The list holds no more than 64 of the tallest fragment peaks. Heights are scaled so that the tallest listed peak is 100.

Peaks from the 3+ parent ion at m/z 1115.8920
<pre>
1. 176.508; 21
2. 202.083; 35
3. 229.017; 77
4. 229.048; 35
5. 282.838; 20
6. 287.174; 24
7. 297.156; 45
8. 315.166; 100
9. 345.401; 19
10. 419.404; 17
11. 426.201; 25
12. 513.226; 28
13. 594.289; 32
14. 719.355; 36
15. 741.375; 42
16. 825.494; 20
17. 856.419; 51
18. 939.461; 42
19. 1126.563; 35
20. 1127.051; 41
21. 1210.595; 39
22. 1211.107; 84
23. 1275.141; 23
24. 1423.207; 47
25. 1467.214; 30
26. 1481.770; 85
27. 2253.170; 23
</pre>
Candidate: NSLVSPAQEPAPLQTAMEPQTTVVHN(+0.98)ATDGIK (fair)
Precursor neutral mass: 3344.654 Da
Peak identities:
202.08: b2
287.17: a3
297.16: b3-H2O
315.17: b3
426.20: int. PAQE
594.29: int. PAQEPA
719.36: y7
741.38: y14 2+
856.42: y8
1126.56: y21 2+
1210.60: y23 2+
1211.11: y23 2+ isotope
1275.14: y24 2+
1423.21: y27 2+
1481.77: y14

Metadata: Biological source: Homo sapiens. The sample: material: frontal cortex; clinical group: Alzheimer's disease. Enzyme used for proteolysis: trypsin. The peptide ions were fragmented by HCD; the mass spectrometer was Orbitrap Eclipse.